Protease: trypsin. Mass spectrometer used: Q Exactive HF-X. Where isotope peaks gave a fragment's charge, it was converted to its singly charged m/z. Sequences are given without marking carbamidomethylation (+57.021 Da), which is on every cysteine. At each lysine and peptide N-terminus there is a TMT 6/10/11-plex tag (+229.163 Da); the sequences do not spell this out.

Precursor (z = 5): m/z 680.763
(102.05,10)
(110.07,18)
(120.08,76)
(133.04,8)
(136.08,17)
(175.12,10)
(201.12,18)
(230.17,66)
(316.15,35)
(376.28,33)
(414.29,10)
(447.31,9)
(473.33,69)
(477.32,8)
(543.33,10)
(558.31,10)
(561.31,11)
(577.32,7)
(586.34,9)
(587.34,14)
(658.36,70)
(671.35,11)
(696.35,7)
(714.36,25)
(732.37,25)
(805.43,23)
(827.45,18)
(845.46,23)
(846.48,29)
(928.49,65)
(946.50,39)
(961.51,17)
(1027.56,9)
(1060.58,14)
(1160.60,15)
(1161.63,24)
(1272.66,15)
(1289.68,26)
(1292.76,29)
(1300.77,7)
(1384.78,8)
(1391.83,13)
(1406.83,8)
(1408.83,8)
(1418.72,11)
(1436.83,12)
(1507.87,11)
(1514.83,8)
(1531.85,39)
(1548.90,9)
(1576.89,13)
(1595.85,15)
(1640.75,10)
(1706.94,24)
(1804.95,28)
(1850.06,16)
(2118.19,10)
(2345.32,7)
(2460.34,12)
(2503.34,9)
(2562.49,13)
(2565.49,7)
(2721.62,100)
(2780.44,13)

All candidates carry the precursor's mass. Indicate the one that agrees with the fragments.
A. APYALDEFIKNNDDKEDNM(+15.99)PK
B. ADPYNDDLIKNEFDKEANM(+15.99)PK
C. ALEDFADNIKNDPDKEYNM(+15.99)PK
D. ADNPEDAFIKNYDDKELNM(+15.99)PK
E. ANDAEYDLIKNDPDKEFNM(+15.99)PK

Option C: ALEDFADNIKNDPDKEYNM(+15.99)PK.

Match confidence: 99%
Fragment annotation: {"102.05": "imm(E)", "120.08": "imm(F)", "136.08": "imm(Y)", "230.17": "cleaved tag", "376.28": "y1", "414.29": "b2", "473.33": "y2", "543.33": "b3", "587.34": "internal-KND", "658.36": "b4", "805.43": "b5", "845.46": "b11^2", "1289.68": "y16-17^2", "1531.85": "y9-64", "1595.85": "y9", "1804.95": "b12", "2118.19": "y12-64", "2345.32": "y14-64", "2460.34": "y15-64", "2503.34": "b16", "2780.44": "b18"}